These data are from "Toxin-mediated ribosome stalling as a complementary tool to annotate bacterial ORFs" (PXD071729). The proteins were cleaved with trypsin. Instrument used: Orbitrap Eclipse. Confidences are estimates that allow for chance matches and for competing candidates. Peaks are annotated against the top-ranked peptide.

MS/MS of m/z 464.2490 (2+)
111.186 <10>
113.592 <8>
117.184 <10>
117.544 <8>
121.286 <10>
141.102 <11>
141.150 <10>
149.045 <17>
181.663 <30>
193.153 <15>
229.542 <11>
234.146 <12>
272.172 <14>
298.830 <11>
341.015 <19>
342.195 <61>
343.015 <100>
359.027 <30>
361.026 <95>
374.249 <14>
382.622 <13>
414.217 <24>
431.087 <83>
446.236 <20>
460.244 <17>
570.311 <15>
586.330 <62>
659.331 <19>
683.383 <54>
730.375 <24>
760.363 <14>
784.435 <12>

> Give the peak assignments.
374.249  y3 +KAR
586.330  y5 +PD
683.383  y6 +P
342.195  y6++
784.435  y7 +T

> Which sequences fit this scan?
[Acetyl]-TTPPDKAR
Confidence: near certain, 99%

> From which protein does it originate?
Uncharacterized protein Rv2271 (Rv2271, P9WLF7), residues 2 to 9.

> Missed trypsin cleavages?
1 in total, after K6.

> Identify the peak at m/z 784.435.
Assignment for m/z 784.435: y7, i.e. the last 7 residues (TPPDKAR), charge 1+.